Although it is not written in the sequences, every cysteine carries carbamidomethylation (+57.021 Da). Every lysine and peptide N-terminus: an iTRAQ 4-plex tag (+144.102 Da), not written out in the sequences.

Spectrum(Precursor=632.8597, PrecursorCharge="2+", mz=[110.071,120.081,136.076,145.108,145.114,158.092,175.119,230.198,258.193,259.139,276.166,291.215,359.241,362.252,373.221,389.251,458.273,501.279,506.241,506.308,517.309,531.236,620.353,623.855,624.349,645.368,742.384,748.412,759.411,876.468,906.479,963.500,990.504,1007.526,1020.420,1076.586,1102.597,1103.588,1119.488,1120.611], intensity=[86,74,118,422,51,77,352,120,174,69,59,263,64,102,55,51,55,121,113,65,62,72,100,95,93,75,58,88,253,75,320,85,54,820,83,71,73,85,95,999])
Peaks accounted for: 175.119 is y1 +R; 276.166 is y2 +T; 389.251 is y3 +L; 517.309 is y4 +Q; 645.368 is y5 +Q; 759.411 is y6 +N; 906.479 is y7 +F; 1007.526 is y8 +T; 258.193 is b1 +L; 359.241 is b2 +T; 506.308 is b3 +F; 620.353 is b4 +N; 748.412 is b5 +Q; 876.468 is b6 +Q; 158.092 is y1-NH3; 259.139 is y2-NH3; 742.384 is y6-NH3; 990.504 is y8-NH3; 230.198 is a1; 623.855 is parent-H2O^2+; 624.349 is parent-NH3^2+; 120.081 is imm. F; 145.108 is cleaved tag
ID: LTFNQQLTR, probability 99%
Modifications: only the fixed ones; Molecular formula: C53[13C]3H93N16[15N]O16; Precursor mass error: -0.7 ppm; Matched intensity: 59%; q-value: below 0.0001; Source protein: Transmembrane channel-like protein 5 (Tmc5, Q32NZ6); Position in protein: 569-577

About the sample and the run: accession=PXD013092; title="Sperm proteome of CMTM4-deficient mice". The biological material was derived from Mus musculus. The sample: material: sperm; itraq mix: Cmtm4 knockout and wild type. Enzyme: trypsin. MS/MS acquired on Q Exactive.